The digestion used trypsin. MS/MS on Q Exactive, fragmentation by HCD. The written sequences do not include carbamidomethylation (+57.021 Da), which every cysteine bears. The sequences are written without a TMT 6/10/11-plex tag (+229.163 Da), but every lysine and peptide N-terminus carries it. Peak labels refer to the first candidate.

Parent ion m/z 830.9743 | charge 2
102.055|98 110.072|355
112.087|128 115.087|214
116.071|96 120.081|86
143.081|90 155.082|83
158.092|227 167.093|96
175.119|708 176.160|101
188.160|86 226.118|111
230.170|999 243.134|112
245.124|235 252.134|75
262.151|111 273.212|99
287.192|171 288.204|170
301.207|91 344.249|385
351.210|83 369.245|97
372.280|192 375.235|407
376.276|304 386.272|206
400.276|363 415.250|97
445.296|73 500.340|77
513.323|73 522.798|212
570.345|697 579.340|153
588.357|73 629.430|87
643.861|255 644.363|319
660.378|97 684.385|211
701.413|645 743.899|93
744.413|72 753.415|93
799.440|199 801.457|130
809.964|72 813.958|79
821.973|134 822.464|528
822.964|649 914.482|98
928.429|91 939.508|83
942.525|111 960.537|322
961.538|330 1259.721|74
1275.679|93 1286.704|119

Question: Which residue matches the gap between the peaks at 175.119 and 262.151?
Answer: It works out to 87.032, which fits serine (S) (residue mass 87.032).

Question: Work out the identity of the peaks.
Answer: 102.055 imm E; 112.087 imm R-NH3; 158.092 y1-NH3; 175.119 y1; 230.170 intact tag; 243.134 int(LE); 245.124 y2-NH3; 262.151 y2; 375.235 y3; 386.272 b1; 522.798 b7++; 579.340 b8++; 643.861 b9++; 644.363 b9++ 13C; 684.385 b4-NH3; 701.413 b4; 821.973 parent-H2O++; 822.464 parent-NH3++; 822.964 parent-NH3++ 13C; 914.482 b6-NH3; 942.525 y8-H2O; 960.537 y8; 961.538 y8 13C; 1275.679 y11; 1286.704 b9

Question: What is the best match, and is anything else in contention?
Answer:
- RLSDETLLEISR, 99%

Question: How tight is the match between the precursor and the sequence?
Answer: The error is -1.1 ppm relative to the theoretical m/z of 830.9752.

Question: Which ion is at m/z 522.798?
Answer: The peak at m/z 522.798 is b7++: the first 7 residues (RLSDETL), charge 2+.

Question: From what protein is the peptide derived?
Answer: Hexokinase-2 (Hk2, O08528), residues 30 to 41.